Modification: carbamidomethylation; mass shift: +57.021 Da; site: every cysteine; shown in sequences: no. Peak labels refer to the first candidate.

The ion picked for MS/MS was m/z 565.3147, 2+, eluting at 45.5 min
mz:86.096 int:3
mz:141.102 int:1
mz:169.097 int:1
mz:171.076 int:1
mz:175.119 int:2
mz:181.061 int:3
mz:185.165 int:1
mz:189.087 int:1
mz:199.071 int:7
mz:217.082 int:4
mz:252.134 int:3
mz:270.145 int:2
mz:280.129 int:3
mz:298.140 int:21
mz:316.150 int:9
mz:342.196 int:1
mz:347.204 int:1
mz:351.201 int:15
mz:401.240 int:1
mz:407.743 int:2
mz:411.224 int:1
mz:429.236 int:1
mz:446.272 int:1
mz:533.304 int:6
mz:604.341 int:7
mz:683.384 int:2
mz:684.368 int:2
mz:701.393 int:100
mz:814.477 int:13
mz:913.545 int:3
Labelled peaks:
| m/z | ion |
|---|---|
| 86.096 | imm(L/I) |
| 141.102 | internal PA-CO |
| 169.097 | internal PA |
| 175.119 | y1 |
| 189.087 | a2 |
| 199.071 | b2-H2O |
| 217.082 | b2 |
| 298.140 | b3-H2O |
| 316.150 | b3 |
| 342.196 | y7-H2O^2+ |
| 347.204 | y3 |
| 351.201 | y7^2+ |
| 401.240 | a4 |
| 407.743 | y8^2+ |
| 411.224 | b4-H2O |
| 429.236 | b4 |
| 446.272 | y4 |
| 533.304 | y5 |
| 604.341 | y6 |
| 683.384 | y7-H2O |
| 701.393 | y7 |
| 814.477 | y8 |
| 913.545 | y9 |
Call: ESVLPASVTAR (secure, 99%)
PTMs: none
Share of listed intensity explained: 92%
Neutral mass: 1128.615 Da
Order not fixed by the main ion series: E1-S2, T9-A10

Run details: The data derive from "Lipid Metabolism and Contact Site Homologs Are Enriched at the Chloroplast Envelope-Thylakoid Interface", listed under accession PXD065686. Taxon: Lathyrus oleraceus. Digest: trypsin. The instrument used was Orbitrap Eclipse.